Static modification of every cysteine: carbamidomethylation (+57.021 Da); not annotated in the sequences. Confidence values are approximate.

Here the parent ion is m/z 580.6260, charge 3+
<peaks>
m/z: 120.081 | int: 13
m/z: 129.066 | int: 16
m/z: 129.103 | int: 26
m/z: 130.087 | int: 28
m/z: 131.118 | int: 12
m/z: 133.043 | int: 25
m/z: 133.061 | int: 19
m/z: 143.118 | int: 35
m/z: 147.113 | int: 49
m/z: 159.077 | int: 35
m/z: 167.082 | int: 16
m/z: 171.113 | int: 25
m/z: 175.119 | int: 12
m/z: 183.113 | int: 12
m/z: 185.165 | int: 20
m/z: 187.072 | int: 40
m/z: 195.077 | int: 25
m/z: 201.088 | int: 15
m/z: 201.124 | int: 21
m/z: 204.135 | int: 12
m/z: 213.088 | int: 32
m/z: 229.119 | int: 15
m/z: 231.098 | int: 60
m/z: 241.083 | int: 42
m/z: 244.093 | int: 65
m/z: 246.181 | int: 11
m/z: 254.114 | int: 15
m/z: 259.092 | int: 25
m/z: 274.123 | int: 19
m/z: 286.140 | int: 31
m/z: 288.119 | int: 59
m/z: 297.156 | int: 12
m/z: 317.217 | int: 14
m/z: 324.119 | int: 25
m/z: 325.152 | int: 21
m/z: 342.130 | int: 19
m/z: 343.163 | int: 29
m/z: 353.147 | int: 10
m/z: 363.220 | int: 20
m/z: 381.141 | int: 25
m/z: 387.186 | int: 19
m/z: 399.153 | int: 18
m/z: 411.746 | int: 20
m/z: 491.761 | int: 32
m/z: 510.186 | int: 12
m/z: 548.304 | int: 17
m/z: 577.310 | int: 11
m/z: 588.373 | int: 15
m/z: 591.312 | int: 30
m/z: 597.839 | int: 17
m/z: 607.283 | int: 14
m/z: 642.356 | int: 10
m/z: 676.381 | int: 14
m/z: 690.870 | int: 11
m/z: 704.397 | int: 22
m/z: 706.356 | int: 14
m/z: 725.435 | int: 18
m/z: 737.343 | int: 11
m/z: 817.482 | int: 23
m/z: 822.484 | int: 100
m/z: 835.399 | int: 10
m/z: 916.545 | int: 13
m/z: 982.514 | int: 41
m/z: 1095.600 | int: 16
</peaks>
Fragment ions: {"129.103": "y1-H2O", "130.087": "y1-NH3", "133.043": "immonium C(cam)", "147.113": "y1", "231.098": "a2", "241.083": "b2-H2O", "246.181": "y2", "259.092": "b2", "286.140": "int(GEV)", "288.119": "int(ETG)", "317.217": "y3", "342.130": "b3-H2O", "363.220": "y7²⁺", "387.186": "int(TGEV)", "399.153": "b4-H2O", "411.746": "y8²⁺", "491.761": "y9²⁺", "548.304": "y10²⁺", "577.310": "int(PHTAVA)", "588.373": "y6", "597.839": "y11²⁺", "690.870": "y13²⁺", "725.435": "y7", "822.484": "y8", "982.514": "y9", "1095.600": "y10"}
Sequence: EETGEVICPHTAVAVK
Confidence: 0.99
Modifications: only the fixed ones | Elemental formula: C74H122N20O26S | Theoretical neutral mass: 1738.8560 Da | Precursor error: +0.1 ppm | Matched intensity: 49% | Cleavages seen: 11 of 15 | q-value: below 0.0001 | Protein match: Threonine synthase (Pden_4315, A1BA35) | Residues: 376-391 | Neutral mass: 1738.856 Da

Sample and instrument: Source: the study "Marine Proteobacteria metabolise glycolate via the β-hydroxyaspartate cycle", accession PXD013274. In terms of species, the sample is from Paracoccus denitrificans PD1222. Recorded for this sample: strain: PD1222; material: cells; time: mid-exponential phase; extract: SDS lysate, tryptic peptides (SP3). Proteins were cut into peptides with trypsin. Instrument of acquisition: Q Exactive.